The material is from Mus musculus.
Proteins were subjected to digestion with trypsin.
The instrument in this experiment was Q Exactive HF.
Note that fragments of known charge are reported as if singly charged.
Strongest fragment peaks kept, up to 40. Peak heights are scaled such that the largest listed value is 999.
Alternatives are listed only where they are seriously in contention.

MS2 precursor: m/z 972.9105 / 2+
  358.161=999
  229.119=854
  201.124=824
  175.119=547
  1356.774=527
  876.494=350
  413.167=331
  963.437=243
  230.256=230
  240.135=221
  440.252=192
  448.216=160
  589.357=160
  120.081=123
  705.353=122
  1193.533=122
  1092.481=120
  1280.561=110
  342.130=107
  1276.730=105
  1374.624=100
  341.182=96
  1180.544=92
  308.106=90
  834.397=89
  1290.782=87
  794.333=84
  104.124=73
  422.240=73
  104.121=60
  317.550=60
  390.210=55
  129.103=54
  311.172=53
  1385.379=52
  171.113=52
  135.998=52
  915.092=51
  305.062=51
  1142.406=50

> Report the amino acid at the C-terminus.
The residue is arginine (R).

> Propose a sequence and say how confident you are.
DLEFC[Carbamidomethyl]STEEEKETGDR
Certainty: 99%
Runners-up: -

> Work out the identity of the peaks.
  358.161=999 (b3)
  229.119=854 (b2)
  201.124=824 (a2)
  175.119=547 (y1)
  1356.774=527 (?)
  876.494=350 (?)
  413.167=331 (?)
  963.437=243 (y8)
  230.256=230 (?)
  240.135=221 (?)
  440.252=192 (?)
  448.216=160 (y4)
  589.357=160 (?)
  120.081=123 (F immonium)
  705.353=122 (y6)
  1193.533=122 (y10)
  1092.481=120 (y9)
  1280.561=110 (y11)
  342.130=107 (?)
  1276.730=105 (?)
  1374.624=100 (?)
  341.182=96 (?)
  1180.544=92 (?)
  308.106=90 (internal FC[Carbamidomethyl])
  834.397=89 (y7)
  1290.782=87 (?)
  794.333=84 (y13 2+)
  104.124=73 (?)
  422.240=73 (?)
  104.121=60 (?)
  317.550=60 (?)
  390.210=55 (?)
  129.103=54 (?)
  311.172=53 (?)
  1385.379=52 (?)
  171.113=52 (?)
  135.998=52 (?)
  915.092=51 (?)
  305.062=51 (?)
  1142.406=50 (?)

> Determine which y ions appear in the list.
y1, y4, y6, y7, y8, y9, y10, y11 and y13.

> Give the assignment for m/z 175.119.
m/z 175.119 corresponds to y1, i.e. the last residue (R), charge 1+.